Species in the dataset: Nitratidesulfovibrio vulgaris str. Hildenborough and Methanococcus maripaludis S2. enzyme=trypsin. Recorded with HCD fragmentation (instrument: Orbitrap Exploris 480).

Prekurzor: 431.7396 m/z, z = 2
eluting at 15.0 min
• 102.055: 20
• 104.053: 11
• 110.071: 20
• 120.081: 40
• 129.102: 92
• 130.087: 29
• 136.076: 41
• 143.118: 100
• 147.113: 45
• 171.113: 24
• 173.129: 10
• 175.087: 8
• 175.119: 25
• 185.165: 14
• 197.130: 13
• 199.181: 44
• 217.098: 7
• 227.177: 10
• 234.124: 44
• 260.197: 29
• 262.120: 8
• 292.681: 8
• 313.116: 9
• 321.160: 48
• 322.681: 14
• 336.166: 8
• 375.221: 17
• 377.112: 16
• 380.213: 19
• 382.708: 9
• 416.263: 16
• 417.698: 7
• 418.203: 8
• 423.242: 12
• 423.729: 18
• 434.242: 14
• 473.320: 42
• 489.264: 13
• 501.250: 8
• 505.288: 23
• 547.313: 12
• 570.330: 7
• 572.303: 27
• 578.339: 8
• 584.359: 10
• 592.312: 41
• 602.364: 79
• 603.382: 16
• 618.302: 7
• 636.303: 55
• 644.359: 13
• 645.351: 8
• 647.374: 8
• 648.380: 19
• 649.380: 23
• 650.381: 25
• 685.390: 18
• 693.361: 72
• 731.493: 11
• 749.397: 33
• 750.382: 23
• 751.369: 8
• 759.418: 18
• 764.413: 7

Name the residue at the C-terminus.
Lysine, symbol K.

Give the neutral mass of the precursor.
That works out to 861.465 Da: (m/z − 1.00728) × 2.

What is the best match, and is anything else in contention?
LLM(+15.99)NDLK (99%)

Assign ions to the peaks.
104.053 = immonium M; 129.102 = y1-H2O; 130.087 = y1-NH3; 147.113 = y1; 199.181 = a2; 227.177 = b2; 260.197 = y2; 375.221 = y3; 489.264 = y4; 572.303 = y5-CH4SO; 618.302 = y5-H2O; 636.303 = y5; 685.390 = y6-CH4SO; 749.397 = y6

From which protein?
Digeranylgeranylglycerophospholipid reductase (MMP0388, Q6M083, Methanococcus maripaludis), residues 333 to 339.

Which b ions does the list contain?
b2.

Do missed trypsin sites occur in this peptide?
No missed sites.